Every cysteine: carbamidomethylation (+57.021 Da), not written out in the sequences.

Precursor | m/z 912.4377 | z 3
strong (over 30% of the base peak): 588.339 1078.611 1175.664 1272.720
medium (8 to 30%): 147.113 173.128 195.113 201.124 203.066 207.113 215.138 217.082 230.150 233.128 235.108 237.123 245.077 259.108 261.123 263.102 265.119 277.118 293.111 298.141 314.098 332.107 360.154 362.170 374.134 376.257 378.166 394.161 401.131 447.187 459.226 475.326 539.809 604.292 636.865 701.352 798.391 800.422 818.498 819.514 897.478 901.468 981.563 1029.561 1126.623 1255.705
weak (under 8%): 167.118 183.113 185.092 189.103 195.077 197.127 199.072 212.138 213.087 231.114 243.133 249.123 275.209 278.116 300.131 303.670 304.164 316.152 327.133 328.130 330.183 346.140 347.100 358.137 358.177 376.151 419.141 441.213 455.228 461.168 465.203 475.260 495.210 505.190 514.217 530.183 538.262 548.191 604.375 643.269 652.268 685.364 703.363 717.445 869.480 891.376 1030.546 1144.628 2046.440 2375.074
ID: LSDESFETYEFDPPPYTLEVTKK (confidence 0.99)
Elemental formula: C126H183N25O43
Calculated monoisotopic mass: 2734.2902 Da
Source protein: Pyruvate dehydrogenase E1 component subunit alpha (MMYC01_201181, A0A175WGA1)
Residues: 57-79
Species: Madurella mycetomatis
Measured neutral mass: 2734.291 Da
Stretches of unproven order: L1-S2, E4-D12
Annotated peaks: y11 1272.720 | y9 1078.611 | y10 1175.664 | y10++ 588.339 | int PPYTLE 701.352 | y11++ 636.865 | int SDE 332.107 | y7 818.498 | int SDE-H2O 314.098 | y1 147.113 | y3 376.257 | b2 201.124 | int ETY 394.161 | y8 981.563 | int PPYT 459.226 | y11-NH3 1255.705 | b3-H2O 298.141 | a2 173.128 | int PYT 362.170 | y9++ 539.809 | int FET 378.166 | int FDP 360.154 | y4 475.326 | int PPY 358.177 | int ETY-H2O 376.151 | y6 717.445 | b8-H2O 891.376 | int SDES 419.141 | int PYTLEV 703.363 | y5 604.375 | b5-H2O 514.217 | int PPPY 455.228 | int PYTL 475.260 | y12-H2O++ 685.364 | b3 316.152 | b2-H2O 183.113 | y2 275.209

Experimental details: This one is from Madurella mycetomatis. Conditions of this sample: strain: MM55; material: mycelia; treatment: iron limitation; time: 7 days; medium: iron-deplete yeast nitrogen base with glucose and glutamine, pH 6.5; extract: SDS lysate, FASP tryptic digest. The digest was prepared with trypsin. Instrument and fragmentation method: Q Exactive, HCD.